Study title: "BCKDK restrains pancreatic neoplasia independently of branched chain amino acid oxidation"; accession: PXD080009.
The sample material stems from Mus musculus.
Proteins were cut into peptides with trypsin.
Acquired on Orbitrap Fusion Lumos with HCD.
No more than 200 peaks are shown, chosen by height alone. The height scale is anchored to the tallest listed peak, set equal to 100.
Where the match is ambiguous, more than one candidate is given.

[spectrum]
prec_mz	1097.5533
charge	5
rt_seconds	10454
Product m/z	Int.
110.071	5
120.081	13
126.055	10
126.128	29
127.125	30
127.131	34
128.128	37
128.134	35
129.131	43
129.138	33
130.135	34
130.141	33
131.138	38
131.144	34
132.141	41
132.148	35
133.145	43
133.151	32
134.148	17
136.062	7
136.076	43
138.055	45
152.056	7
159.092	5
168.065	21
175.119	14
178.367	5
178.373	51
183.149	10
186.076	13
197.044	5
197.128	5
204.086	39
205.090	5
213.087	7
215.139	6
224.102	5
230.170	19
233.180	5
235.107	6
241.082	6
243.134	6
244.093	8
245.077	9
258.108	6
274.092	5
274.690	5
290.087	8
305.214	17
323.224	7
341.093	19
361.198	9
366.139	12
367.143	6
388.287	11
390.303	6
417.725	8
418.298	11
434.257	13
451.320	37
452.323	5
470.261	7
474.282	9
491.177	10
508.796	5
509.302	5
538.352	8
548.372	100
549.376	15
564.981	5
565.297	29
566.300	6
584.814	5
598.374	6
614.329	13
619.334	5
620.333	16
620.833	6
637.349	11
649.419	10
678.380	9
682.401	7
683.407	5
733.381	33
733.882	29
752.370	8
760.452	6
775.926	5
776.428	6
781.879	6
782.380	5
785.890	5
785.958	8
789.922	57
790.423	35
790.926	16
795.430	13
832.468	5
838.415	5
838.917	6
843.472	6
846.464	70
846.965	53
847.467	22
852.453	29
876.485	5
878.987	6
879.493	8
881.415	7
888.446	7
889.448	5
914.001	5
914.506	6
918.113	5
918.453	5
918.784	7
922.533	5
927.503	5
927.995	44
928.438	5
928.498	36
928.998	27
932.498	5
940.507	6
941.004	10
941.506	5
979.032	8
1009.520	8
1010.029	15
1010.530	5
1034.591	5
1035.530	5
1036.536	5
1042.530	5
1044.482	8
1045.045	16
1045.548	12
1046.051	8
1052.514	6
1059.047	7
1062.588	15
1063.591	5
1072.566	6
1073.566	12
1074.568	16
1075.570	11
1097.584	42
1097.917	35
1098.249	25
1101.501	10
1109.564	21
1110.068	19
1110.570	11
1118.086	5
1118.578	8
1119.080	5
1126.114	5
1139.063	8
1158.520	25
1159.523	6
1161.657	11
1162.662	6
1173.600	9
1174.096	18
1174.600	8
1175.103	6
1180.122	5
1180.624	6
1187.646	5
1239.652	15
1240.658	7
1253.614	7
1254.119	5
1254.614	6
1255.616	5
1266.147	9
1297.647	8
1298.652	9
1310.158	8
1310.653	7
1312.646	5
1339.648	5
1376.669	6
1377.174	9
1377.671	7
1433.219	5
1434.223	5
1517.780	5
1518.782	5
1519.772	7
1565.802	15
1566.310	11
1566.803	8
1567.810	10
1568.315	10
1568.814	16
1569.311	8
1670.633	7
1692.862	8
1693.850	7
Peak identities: 451.320 -> y1, 548.372 -> y2, 274.690 -> y2++, 649.419 -> y3, 922.533 -> y5, 785.958 -> y8++, 843.472 -> y9++, 878.987 -> y10++, 979.032 -> y12++, 1059.047 -> y13++, 1139.063 -> y14++, 1253.614 -> y16++, 1310.158 -> y17++, 598.374 -> b2, 584.814 -> b6++, 1239.652 -> b7, 620.333 -> b7++, 733.381 -> b9++, 789.922 -> b10++, 846.464 -> b11++, 927.995 -> b12++, 1009.520 -> b13++, 1045.045 -> b14++, 1109.564 -> b15++, 1173.600 -> b16++, 1376.669 -> b19++, 918.113 -> b19+++, 1433.219 -> b20++, 1036.536 -> b14-NH3++, 197.128 -> internal LT-H2O, 215.139 -> internal LT, 235.107 -> internal YA, 243.134 -> internal EL, 244.093 -> internal NE, 258.108 -> internal EQ, 470.261 -> internal NEIL, 110.071 -> imm H, 120.081 -> imm F, 136.076 -> imm Y, 305.214 -> tag ion, 126.128 -> tag reporter, 127.125 -> tag reporter, 127.131 -> tag reporter, 128.128 -> tag reporter, 128.134 -> tag reporter, 129.131 -> tag reporter, 129.138 -> tag reporter, 130.135 -> tag reporter, 130.141 -> tag reporter, 131.138 -> tag reporter, 131.144 -> tag reporter, 132.141 -> tag reporter, 132.148 -> tag reporter, 133.145 -> tag reporter, 133.151 -> tag reporter, 134.148 -> tag reporter, 452.323 -> y1 isotope, 549.376 -> y2 isotope, 620.833 -> b7++ isotope, 733.882 -> b9++ isotope, 790.423 -> b10++ isotope, 790.926 -> b10++ 2nd isotope, 846.965 -> b11++ isotope, 847.467 -> b11++ 2nd isotope, 879.493 -> y10++ isotope, 918.453 -> b19+++ isotope, 918.784 -> b19+++ 2nd isotope, 928.498 -> b12++ isotope, 928.998 -> b12++ 2nd isotope, 1010.029 -> b13++ isotope, 1010.530 -> b13++ 2nd isotope, 1045.548 -> b14++ isotope, 1046.051 -> b14++ 2nd isotope, 1110.068 -> b15++ isotope, 1110.570 -> b15++ 2nd isotope, 1174.096 -> b16++ isotope, 1174.600 -> b16++ 2nd isotope, 1175.103 -> b16++ 3rd isotope, 1240.658 -> b7 isotope, 1254.119 -> y16++ isotope, 1254.614 -> y16++ 2nd isotope, 1310.653 -> y17++ isotope, 1377.174 -> b19++ isotope, 1377.671 -> b19++ 2nd isotope
Match: [+304.2071]-RHPYFYAPELLYYAEQYNEILTQC[+57.0215]C[+57.0215]AEADK[+304.2071]ESC[+57.0215]LTPK[+304.2071]
Probability: 99%
Mods: a TMTpro tag on the N-terminus, carbamidomethylation on C24, carbamidomethylation on C25, a TMTpro tag on K30, carbamidomethylation on C33 and a TMTpro tag on K37; Chemical formula: C228[13C]21H375N53[15N]6O73S3; Share of listed intensity explained: 58%; Neutral mass: 5482.730 Da; Residues the ladder does not order: R1-H2, P3-Y6, P8-E9, Y17-E19, T22-Q23, A26-E27, K30-S32, C33-L34